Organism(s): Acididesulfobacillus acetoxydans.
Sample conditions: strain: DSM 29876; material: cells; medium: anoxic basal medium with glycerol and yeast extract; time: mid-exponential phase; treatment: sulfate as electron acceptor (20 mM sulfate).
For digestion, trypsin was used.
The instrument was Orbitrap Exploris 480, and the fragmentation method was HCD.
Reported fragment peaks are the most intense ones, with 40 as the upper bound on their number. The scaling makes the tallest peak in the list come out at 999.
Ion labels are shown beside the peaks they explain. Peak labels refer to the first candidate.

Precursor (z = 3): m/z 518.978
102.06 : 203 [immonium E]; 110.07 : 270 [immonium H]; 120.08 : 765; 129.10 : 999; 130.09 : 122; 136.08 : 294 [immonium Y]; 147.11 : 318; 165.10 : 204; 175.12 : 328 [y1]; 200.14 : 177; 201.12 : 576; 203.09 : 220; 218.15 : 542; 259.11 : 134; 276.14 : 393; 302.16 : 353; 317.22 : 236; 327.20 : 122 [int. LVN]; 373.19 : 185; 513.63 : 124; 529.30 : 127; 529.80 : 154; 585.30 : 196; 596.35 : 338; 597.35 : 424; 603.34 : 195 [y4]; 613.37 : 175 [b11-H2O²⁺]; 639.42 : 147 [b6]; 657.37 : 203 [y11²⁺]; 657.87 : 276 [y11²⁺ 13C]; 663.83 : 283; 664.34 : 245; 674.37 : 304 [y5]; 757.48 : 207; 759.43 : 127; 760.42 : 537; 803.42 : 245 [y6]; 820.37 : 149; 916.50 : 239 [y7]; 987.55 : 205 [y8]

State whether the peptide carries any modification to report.
No, nothing to report.

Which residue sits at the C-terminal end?
Residue: arginine (R).

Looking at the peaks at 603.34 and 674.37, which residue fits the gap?
gap=71.03; residue=alanine (A); residue mass=71.04

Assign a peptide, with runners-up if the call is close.
KLVNIAIEAYKHR - 99%

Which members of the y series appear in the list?
y1, y4, y5, y6, y7, y8 and y11.

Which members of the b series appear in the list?
b6.

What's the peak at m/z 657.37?
At m/z 657.37: y11²⁺, corresponding to the last 11 residues (VNIAIEAYKHR), charge 2+.